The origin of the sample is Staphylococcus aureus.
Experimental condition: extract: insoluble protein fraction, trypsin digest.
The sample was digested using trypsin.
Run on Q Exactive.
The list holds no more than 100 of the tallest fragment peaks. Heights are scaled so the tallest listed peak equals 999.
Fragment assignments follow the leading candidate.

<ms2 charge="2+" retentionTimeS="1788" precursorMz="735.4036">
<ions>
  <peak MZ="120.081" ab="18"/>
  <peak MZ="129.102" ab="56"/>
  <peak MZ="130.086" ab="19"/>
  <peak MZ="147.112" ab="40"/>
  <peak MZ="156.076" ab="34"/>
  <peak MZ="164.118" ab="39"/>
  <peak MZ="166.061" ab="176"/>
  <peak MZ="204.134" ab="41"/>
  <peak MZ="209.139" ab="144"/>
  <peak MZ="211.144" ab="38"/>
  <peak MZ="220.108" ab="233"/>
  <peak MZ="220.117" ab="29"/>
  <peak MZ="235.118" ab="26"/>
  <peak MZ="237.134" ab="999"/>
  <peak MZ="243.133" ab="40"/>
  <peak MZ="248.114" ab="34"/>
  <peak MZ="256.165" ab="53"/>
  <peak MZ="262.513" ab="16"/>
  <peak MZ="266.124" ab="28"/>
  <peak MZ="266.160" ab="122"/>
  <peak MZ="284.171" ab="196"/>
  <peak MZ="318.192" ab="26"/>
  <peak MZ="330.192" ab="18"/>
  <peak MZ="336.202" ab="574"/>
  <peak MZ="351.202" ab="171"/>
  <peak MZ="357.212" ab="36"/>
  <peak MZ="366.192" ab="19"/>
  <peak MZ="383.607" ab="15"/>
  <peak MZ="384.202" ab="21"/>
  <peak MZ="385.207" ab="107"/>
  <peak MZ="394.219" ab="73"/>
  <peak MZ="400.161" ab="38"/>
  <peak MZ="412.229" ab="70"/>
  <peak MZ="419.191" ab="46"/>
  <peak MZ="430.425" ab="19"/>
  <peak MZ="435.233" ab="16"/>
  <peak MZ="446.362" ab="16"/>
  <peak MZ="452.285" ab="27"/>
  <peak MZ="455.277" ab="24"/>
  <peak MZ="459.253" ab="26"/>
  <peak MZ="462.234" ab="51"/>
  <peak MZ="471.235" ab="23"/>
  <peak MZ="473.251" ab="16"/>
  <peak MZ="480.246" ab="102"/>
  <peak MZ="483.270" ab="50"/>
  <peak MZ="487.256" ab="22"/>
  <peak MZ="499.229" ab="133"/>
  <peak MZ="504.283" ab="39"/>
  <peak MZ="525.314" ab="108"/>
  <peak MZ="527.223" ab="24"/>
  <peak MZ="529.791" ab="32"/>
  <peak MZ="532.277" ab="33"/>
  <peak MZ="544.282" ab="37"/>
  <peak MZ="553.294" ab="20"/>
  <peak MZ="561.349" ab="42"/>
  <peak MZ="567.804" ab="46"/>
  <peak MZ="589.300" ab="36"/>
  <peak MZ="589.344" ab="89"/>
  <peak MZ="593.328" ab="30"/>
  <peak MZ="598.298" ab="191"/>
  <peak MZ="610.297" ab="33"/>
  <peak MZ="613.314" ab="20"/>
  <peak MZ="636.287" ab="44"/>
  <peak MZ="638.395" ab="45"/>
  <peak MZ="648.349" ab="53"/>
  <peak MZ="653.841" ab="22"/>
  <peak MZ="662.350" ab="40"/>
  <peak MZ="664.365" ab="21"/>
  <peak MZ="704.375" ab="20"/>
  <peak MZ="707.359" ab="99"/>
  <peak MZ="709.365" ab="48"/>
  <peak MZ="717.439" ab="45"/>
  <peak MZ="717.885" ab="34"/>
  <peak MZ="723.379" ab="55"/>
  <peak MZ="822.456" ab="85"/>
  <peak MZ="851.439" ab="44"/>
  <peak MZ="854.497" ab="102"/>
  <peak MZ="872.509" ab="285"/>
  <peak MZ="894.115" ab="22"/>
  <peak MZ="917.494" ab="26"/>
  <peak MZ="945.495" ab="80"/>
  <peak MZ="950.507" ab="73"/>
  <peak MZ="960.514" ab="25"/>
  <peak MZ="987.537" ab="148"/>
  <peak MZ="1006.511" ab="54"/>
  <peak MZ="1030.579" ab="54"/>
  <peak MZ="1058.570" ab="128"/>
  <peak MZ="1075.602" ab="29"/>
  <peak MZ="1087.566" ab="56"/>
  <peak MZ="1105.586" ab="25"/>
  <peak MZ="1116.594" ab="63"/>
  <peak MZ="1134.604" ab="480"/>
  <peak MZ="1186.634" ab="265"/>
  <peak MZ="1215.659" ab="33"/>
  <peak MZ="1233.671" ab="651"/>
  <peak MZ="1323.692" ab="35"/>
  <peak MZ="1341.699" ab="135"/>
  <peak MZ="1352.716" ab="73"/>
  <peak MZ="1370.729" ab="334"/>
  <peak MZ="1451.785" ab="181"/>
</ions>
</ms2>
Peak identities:
  147.11 y1 +K
  284.17 y2 +H
  412.23 y3 +Q
  525.31 y4 +I
  638.40 y5 +L
  872.51 y7 +HP
  987.54 y8 +D
  1134.60 y9 +F
  567.80 y9++
  1233.67 y10 +V
  1370.73 y11 +H
  237.13 b2 +VH
  336.20 b3 +V
  483.27 b4 +F
  598.30 b5 +D
  945.50 b8 +HPL
  473.25 b8++
  1058.57 b9 +I
  529.79 b9++
  1186.63 b10 +Q
  1323.69 b11 +H
  662.35 b11++
  129.10 y1-H2O
  130.09 y1-NH3
  266.16 y2-H2O
  394.22 y3-H2O
  1116.59 y9-H2O
  1215.66 y10-H2O
  1352.72 y11-H2O
  318.19 b3-H2O
  653.84 b11-NH3++
  209.14 a2
  455.28 a4
  917.49 a8
  1030.58 a9
  211.14 int PL
  235.12 int HP
  266.12 int QH
  384.20 int HVF
  400.16 int FDH
  452.29 int PLIQ
  499.23 int HVFD
  589.34 int PLIQH
  120.08 immonium F
Sequences that fit:
1) VHVFDHPLIQHK [99%]
Modified residues: none
Elemental formula: C69H104N20O16
Calculated mass: 1468.7939 Da
Precursor mass error: -0.9 ppm
Explained intensity: 67%
Cleavages seen: 10 of 11
Observed mass: 1468.793 Da